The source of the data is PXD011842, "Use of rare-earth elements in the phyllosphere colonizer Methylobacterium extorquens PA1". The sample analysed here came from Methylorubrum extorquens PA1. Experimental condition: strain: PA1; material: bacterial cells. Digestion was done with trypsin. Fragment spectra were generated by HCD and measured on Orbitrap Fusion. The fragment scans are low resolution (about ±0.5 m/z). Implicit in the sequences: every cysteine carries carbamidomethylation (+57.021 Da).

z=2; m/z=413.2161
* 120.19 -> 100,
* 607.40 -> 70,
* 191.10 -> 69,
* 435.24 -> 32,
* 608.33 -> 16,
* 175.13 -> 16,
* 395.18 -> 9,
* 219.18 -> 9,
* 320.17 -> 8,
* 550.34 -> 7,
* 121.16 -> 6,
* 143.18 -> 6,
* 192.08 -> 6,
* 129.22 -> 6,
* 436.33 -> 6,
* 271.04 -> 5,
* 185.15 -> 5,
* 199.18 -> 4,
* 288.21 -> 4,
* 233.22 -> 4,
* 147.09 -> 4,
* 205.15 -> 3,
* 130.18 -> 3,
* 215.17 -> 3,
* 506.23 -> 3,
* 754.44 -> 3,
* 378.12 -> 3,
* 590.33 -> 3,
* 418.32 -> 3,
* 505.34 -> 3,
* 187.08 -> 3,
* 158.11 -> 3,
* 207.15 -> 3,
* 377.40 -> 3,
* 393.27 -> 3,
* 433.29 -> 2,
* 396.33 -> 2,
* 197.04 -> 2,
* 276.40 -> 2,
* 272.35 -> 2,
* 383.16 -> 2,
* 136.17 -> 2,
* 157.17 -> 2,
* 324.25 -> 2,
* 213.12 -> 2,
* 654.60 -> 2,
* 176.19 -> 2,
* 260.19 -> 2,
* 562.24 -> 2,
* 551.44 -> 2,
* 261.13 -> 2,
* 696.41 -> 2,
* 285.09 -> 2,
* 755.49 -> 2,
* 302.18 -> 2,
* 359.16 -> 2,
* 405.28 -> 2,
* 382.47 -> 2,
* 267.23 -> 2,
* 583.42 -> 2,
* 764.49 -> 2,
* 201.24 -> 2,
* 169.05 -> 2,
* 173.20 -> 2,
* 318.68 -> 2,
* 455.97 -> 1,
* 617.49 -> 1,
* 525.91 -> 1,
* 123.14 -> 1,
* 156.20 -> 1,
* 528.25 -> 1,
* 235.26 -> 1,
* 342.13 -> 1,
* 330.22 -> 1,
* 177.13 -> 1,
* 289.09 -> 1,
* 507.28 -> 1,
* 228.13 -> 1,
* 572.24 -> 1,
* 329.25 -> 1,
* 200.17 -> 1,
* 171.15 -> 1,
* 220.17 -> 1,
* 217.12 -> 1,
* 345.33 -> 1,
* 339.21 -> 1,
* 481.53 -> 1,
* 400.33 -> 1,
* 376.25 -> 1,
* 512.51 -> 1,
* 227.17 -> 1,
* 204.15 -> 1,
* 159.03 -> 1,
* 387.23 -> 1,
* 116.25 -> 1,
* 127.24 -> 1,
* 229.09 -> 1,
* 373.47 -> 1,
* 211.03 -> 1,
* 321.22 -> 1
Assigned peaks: 175.13: y1+; 288.21: y2+; 435.24: y3+; 550.34: y4+; 607.40: y5+; 754.44: y6+; 219.18: b2+; 157.17: y1-H2O+; 158.11: y1-NH3+; 418.32: y3-NH3+; 590.33: y5-NH3+; 191.10: a2+; 120.19: imm. F; 436.33: y3+ isotope; 551.44: y4+ isotope; 608.33: y5+ isotope; 755.49: y6+ isotope
Likeliest peptide: AFGDFLR (prob. 0.99)
Formula: C39H56N10O10
Monoisotopic mass: 824.4181 Da
Error: -0.5 ppm
Cleavages seen: 6 of 6
Observed mass: 824.418 Da